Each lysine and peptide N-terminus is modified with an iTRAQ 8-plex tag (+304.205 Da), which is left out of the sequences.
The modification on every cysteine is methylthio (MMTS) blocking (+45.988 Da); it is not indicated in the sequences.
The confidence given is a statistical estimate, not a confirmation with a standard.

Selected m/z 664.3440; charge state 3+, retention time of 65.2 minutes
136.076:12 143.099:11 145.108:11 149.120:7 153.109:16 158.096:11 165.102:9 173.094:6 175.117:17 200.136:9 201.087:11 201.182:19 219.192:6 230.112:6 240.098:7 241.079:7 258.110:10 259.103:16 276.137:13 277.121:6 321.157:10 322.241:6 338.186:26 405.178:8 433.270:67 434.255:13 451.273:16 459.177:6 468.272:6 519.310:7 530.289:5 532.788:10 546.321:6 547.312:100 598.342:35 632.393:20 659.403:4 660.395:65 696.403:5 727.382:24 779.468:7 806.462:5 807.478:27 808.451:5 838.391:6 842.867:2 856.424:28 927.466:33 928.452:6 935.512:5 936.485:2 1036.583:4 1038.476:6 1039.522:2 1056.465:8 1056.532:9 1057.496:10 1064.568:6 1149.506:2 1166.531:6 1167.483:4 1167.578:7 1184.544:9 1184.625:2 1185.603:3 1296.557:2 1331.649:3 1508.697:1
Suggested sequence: QNLFQEAEEFLYR
Assignment confidence: 99%
Precursor error: -0.1 ppm; Matched intensity: 71%; Organism: Homo sapiens; Precursor neutral mass: 1990.010 Da; Residues the ladder does not order: none
Peaks accounted for:
b2: 547.31
b1: 433.27
b3: 660.40
y4: 598.34
y7: 927.47
y6: 856.42
b4: 807.48
y2: 338.19
y5: 727.38
a3: 632.39
y1: 175.12
y3: 451.27
int(FQ): 276.14
Y immonium: 136.08
y1-NH3: 158.10
int(EA): 201.09
y2-NH3: 321.16
int(QE): 258.11
y9: 1184.54
int(FQE): 405.18
int(QE-H2O): 240.10
a2: 519.31
int(EF): 277.12
b6: 1064.57
int(EA-CO): 173.09
int(EAEE): 459.18
y8-H2O: 1038.48
y9-H2O: 1166.53
b5: 935.51
b2-NH3: 530.29
a6: 1036.58
y10: 1331.65

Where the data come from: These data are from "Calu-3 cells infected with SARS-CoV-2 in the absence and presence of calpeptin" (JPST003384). organism=Homo sapiens. The study examines how the proteome of the human lung adenocarcinoma cell line Calu-3 changes on SARS-CoV-2 infection. Infection was done with and without calpeptin, a cysteine protease inhibitor that acts on the viral protease Mpro and on host cathepsin L and calpain. Each sample was fractionated, apparently by cation exchange, and the fractions were analysed by LC-MS/MS. The sample: strain: Calu-3; material: cells. Digestion was done with trypsin. For these measurements the instrument was TripleTOF 5600.